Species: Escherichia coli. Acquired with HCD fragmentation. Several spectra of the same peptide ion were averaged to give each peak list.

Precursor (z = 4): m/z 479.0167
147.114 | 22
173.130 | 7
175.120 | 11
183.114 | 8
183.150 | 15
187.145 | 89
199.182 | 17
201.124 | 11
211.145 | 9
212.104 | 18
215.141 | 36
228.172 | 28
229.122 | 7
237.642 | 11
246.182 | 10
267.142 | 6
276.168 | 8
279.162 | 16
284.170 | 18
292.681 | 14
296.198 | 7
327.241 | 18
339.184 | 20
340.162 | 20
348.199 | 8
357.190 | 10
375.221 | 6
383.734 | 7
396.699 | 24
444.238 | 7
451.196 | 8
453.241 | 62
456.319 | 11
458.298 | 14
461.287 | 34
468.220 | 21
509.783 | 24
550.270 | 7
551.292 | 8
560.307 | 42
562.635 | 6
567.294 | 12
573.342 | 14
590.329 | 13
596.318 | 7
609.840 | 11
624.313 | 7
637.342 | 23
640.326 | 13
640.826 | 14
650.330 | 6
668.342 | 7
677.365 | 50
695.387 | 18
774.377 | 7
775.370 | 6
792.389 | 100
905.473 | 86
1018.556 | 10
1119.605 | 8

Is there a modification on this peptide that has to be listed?
No modification to report.

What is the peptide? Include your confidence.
{"VKPNQQVTIIDSEGKTR": "99%"}

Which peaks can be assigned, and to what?
175.120 y1+ +R, 276.168 y2+ +T, 461.287 y4+ +GK, 590.329 y5+ +E, 677.365 y6+ +S, 339.184 y6++, 792.389 y7+ +D, 396.699 y7++, 905.473 y8+ +I, 453.241 y8++, 1018.556 y9+ +I, 509.783 y9++, 1119.605 y10+ +T, 560.307 y10++, 609.840 y11++ +V, 562.635 y15+++, 228.172 b2+ +VK, 284.170 b5++ +PNQ, 695.387 b6+ +Q, 348.199 b6++, 774.377 y7-H2O+, 444.238 y8-H2O++, 211.145 b2-NH3+, 173.130 int VT-CO, 183.114 int VT-H2O, 187.145 int TI-CO, 201.124 int VT, 212.104 int PN, 215.141 int TI, 229.122 int ID, 340.162 int PNQ, 468.220 int PNQQ, 567.294 int PNQQV, 668.342 int PNQQVT, 775.370 y7-H2O+ M+1